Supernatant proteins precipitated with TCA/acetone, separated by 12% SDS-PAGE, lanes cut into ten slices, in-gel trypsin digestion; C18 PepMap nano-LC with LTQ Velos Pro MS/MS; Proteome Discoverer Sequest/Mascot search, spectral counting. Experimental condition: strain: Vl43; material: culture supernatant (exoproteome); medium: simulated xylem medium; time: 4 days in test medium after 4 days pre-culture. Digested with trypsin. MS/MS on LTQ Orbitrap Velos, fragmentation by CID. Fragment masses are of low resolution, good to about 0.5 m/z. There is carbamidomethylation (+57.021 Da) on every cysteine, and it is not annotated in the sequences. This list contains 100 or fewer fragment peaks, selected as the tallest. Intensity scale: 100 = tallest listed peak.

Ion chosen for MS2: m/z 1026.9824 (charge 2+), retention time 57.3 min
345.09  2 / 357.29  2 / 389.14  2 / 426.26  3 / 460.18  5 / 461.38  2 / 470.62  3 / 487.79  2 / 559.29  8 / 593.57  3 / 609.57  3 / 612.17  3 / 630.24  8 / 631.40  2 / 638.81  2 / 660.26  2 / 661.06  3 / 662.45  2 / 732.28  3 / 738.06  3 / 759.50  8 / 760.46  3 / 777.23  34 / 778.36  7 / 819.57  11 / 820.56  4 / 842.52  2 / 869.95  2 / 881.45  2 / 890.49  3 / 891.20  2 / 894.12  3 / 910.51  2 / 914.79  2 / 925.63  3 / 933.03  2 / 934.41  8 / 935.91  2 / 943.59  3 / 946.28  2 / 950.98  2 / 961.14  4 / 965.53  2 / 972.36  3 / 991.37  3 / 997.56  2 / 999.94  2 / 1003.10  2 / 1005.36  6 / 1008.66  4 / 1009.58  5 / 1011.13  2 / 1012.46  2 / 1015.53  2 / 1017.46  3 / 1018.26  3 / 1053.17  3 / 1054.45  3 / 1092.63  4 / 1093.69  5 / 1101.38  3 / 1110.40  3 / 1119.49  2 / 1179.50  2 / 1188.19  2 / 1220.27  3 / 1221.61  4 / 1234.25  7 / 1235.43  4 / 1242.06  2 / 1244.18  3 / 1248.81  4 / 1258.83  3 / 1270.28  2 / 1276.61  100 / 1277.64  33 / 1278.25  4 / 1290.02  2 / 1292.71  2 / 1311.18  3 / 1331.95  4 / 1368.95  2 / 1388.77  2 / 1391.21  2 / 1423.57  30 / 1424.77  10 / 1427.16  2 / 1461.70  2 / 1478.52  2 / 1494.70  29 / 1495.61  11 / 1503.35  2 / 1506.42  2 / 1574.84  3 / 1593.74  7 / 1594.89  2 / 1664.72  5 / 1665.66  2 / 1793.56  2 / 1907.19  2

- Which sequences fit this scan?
  DSAWVAFPSSADPEGFEIK, 99%

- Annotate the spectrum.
  389.14 y(3)
460.18 b(4)
559.29 b(5)
612.17 b(6)-H2O
630.24 b(6)
631.40 b(6) M+1
777.23 b(7)
778.36 b(7) M+1
819.57 y(7)
820.56 y(7) M+1
890.49 y(16) 2+
934.41 y(8)
1092.63 y(10)
1101.38 b(11)-H2O
1119.49 b(11)
1179.50 y(11)
1276.61 y(12)
1277.64 y(12) M+1
1423.57 y(13)
1424.77 y(13) M+1
1494.70 y(14)
1495.61 y(14) M+1
1593.74 y(15)
1594.89 y(15) M+1
1664.72 b(16)
1665.66 b(16) M+1

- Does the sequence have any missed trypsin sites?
  It has none.

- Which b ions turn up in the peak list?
  b4, b5, b6, b7, b11 and b16.

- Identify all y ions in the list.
  y3, y7, y8, y10, y11, y12, y13, y14, y15 and y16.

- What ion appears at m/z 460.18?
  At m/z 460.18: b(4), corresponding to the first 4 residues (DSAW), charge 1+.